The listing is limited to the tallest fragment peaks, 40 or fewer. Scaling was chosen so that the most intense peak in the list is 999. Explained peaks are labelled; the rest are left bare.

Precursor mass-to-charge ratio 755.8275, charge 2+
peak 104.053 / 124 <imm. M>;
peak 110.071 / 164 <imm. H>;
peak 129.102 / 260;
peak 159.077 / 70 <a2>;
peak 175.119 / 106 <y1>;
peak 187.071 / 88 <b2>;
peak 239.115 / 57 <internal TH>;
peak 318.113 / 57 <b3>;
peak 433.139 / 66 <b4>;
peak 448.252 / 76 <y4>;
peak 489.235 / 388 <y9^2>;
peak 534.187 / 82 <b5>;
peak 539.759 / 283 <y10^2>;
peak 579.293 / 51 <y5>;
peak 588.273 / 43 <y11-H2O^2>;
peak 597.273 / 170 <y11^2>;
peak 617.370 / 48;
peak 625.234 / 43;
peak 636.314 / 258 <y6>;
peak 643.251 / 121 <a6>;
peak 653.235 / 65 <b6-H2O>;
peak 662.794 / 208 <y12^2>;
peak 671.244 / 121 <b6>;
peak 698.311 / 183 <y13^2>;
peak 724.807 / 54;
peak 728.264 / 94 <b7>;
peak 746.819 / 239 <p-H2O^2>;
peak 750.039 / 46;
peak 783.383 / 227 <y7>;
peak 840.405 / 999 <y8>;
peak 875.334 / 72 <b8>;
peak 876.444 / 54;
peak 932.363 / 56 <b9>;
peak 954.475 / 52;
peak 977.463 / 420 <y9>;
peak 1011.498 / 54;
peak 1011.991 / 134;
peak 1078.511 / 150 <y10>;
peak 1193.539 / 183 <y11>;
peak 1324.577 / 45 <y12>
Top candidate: DAMDTHGFGMSSVR
Match confidence: confident
Formula: C61H95N19O22S2 | Calculated monoisotopic mass: 1509.6340 Da | Precursor error: +4.2 ppm | Protein's organism: Cellulophaga lytica | Precursor neutral mass: 1509.640 Da

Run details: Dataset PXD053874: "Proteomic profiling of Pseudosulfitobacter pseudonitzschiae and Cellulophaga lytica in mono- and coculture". Organisms in this study: Cellulophaga lytica and Pseudosulfitobacter pseudonitzschiae. Experimental condition: material: cells from agar colonies; medium: RMAR agar (1.2% agar). Protein cleavage by trypsin. Spectra were acquired by HCD fragmentation; the instrument was Orbitrap Exploris 480.